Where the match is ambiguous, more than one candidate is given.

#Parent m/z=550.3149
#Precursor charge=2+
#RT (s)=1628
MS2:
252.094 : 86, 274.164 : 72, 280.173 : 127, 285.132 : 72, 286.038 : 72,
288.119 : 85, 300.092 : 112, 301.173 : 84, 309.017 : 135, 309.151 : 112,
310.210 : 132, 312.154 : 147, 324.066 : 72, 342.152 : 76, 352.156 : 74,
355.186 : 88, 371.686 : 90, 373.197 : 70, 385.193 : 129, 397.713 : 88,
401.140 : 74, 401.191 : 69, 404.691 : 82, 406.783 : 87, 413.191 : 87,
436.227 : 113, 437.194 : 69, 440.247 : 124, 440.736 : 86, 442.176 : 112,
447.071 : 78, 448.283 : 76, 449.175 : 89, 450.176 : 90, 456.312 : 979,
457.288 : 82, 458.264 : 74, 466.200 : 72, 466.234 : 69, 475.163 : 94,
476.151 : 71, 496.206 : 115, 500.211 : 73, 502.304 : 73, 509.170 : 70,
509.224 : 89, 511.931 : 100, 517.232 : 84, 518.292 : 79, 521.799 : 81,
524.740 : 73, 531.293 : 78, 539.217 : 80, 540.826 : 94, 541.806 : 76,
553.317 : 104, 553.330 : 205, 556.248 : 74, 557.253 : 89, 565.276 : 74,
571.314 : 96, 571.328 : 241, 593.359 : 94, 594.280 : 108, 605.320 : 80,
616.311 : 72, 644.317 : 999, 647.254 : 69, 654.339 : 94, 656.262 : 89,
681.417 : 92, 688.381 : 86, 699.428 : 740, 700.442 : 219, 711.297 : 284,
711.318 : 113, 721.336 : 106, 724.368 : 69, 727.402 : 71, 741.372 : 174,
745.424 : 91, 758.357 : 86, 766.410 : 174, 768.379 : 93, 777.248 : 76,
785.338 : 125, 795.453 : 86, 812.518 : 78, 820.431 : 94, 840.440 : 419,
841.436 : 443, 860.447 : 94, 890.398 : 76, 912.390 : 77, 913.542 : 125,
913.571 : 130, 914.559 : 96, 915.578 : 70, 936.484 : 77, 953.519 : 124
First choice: GETLKDPVIK
Confidence: 0.99
Cleavages seen: 8 of 9; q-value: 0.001; Specificity: one end was not made by the enzyme
Ion assignments:
b3	288.119
int PVI	310.210
int DPV	312.154
int KDPV	440.247
y8-H2O²⁺	448.283
y4	456.312
y8²⁺	457.288
y9²⁺	521.799
p-NH3²⁺	541.806
y5-H2O	553.330
b6	644.317
y6-H2O	681.417
y6	699.428
b7	741.372
y7	812.518
b8	840.440
b8+i	841.436
y8	913.571
b9-NH3	936.484
b9	953.519

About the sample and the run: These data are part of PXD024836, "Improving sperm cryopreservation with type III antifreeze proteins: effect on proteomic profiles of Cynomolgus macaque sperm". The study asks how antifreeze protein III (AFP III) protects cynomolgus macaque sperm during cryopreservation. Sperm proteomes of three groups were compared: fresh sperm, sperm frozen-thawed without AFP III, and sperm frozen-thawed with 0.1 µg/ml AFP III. Sample conditions: organism: Macaca fascicularis; material: sperm. Digestion of the proteins employed trypsin. MS used: timsTOF Pro.